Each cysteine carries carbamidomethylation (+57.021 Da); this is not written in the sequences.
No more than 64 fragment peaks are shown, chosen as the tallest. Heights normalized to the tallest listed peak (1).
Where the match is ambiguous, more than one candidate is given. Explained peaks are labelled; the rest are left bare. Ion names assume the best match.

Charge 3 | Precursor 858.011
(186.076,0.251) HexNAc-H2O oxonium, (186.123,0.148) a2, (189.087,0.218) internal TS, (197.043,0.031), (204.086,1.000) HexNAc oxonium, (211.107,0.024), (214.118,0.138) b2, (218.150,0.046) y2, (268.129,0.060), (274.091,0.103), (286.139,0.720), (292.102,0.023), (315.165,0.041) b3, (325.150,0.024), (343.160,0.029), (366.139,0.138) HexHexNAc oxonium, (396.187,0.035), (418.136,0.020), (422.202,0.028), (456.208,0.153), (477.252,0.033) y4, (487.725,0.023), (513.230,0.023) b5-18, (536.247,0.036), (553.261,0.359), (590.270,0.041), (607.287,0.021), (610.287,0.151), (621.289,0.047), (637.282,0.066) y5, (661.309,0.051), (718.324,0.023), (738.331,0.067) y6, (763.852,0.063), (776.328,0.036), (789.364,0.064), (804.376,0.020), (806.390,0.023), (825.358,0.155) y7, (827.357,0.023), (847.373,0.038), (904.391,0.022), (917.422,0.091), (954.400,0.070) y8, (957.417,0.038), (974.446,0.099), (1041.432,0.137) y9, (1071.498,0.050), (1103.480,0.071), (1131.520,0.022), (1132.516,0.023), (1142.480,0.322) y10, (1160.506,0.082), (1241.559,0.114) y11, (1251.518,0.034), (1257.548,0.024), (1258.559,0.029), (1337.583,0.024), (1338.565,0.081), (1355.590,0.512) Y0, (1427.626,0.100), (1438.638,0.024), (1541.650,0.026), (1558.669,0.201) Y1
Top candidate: NVTSESTCCVAK, glycosylated (about 1216 Da of glycan, composition uncertain)
Certainty: very likely
Neutral mass: 2571.011 Da

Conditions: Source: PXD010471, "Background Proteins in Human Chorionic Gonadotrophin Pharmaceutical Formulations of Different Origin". Taxonomy: Homo sapiens. Digest: trypsin. Mass spectrometer Q Exactive, fragmentation HCD.